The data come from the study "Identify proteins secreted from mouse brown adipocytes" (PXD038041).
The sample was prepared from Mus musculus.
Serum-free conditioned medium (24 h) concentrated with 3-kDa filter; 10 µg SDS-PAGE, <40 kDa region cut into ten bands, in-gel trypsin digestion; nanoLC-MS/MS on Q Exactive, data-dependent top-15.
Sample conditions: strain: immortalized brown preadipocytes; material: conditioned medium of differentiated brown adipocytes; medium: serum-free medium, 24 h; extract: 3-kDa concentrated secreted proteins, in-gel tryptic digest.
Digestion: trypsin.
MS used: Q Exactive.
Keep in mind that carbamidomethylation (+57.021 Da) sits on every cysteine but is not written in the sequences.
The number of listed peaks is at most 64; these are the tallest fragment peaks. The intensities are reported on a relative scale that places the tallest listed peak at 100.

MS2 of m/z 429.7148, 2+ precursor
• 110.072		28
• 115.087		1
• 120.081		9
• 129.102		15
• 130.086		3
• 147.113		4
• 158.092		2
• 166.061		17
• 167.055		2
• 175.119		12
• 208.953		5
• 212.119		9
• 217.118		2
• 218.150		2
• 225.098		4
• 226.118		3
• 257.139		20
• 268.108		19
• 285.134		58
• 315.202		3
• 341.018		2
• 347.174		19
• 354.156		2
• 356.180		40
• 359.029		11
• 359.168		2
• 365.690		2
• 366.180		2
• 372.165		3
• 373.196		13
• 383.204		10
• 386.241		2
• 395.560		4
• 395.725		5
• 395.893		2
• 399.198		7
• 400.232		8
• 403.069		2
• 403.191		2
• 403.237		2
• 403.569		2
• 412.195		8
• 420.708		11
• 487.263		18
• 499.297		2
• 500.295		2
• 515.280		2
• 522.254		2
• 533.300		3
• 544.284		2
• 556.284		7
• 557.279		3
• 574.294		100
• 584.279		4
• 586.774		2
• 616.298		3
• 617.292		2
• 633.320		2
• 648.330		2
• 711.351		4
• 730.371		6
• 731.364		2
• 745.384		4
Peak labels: 574.29 [y5] | 285.13 [b2] | 356.18 [y6++] | 110.07 [Imm-H] | 257.14 [a2] | 347.17 [y6-H2O++] | 487.26 [y4] | 175.12 [y1] | 420.71 [parent-H2O++] | 383.20 [y3-NH3] | 120.08 [Imm-F] | 400.23 [y3] | 556.28 [y5-H2O] | 711.35 [y6] | 225.10 [int. HS] | 372.17 [b3] | 226.12 [int. PQ] | 158.09 [y1-NH3] | 354.16 [b3-H2O]
Peptide matches:
1) FHSSPQR - 99%
Formula: C37H55N13O11
Matched intensity: 65%
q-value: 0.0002